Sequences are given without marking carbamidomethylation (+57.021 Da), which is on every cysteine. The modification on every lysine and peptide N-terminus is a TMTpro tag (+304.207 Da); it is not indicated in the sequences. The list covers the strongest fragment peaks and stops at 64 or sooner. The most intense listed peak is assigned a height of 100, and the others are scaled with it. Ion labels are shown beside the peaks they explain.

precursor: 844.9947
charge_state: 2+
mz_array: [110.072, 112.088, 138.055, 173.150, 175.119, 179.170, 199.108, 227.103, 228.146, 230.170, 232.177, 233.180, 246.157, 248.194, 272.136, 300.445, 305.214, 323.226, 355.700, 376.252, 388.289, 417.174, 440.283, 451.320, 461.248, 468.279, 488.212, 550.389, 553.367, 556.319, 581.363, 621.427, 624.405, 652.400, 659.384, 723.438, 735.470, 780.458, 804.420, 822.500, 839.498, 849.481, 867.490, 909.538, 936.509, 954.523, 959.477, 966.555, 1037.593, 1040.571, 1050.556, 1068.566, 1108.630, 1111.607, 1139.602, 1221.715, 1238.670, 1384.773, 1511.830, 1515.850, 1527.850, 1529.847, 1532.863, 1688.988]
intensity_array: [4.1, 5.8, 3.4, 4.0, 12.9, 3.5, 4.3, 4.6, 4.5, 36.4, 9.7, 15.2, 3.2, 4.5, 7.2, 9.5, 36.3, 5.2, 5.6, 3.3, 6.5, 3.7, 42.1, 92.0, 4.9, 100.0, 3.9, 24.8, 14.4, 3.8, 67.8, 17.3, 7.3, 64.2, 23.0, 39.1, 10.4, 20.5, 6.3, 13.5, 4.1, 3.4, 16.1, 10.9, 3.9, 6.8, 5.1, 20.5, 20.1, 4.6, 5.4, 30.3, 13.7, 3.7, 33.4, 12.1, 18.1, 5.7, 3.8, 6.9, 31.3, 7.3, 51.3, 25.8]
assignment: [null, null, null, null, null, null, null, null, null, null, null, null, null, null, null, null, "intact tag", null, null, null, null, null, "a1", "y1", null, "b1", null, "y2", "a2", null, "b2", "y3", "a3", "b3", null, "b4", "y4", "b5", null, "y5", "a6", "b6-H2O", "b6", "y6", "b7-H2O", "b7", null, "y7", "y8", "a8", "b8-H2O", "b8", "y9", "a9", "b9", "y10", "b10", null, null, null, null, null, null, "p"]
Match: YLAAGSSNAVK (secure, 99%)
Modifications: only the fixed ones; Molecular formula: C63[13C]14H127N15[15N]4O22; Precursor error: -0.3 ppm; Matched intensity: 72%; Bonds covered: 10 of 10; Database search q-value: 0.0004; Protein match: Rab-like protein 3 (RABL3, Q5HYI8); Species: Homo sapiens; Observed mass: 1687.975 Da; Order not shown by the fragments: none

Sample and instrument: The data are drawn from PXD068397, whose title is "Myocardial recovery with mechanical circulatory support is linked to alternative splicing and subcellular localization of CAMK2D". Material from Homo sapiens was analysed. Proteolysis was carried out with trypsin. The mass spectrometer was Q Exactive HF-X. Fragments with a clear isotope pattern were recalculated as singly charged ions.